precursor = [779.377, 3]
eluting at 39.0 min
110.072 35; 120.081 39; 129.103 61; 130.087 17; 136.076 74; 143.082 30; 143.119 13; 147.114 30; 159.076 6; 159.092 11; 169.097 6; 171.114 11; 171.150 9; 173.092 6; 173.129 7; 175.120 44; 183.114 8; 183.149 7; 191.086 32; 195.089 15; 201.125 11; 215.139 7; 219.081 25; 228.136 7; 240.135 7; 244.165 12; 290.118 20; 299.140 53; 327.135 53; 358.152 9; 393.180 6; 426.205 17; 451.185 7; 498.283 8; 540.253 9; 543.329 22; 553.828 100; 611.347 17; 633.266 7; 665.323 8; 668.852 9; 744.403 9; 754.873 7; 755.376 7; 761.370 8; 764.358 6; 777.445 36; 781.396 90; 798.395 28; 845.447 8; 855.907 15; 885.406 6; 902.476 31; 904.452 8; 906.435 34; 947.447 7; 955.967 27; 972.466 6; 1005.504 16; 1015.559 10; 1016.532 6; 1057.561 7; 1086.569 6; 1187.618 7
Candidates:
- YYVVTDSGDDDPVNPRPGTLR	0.99
Mods: none | Chemical formula: C101H154N28O36 | Calculated monoisotopic mass: 2335.1081 Da | Cleavages seen: 12 of 20 | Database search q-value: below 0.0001 | Order taken from the database: P12-R16, P17-L20
What each peak is: 175.12 y1+, 543.33 y5+, 553.83 y10++, 611.35 y11++, 668.85 y12++, 754.87 y14++, 798.40 y15++, 855.91 y16++, 906.44 y17++, 955.97 y18++, 1005.50 y19++, 327.14 b2+, 426.21 b3+, 885.41 b8+, 947.45 y18-NH3++, 299.14 a2+, 159.08 internal-GT, 173.13 internal-VT-CO, 183.11 internal-VT-H2O, 201.13 internal-VT, 215.14 internal-TL, 136.08 imm(Y), 755.38 y14++ isotope

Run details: The protease here was trypsin. Fragmentation was carried out by HCD.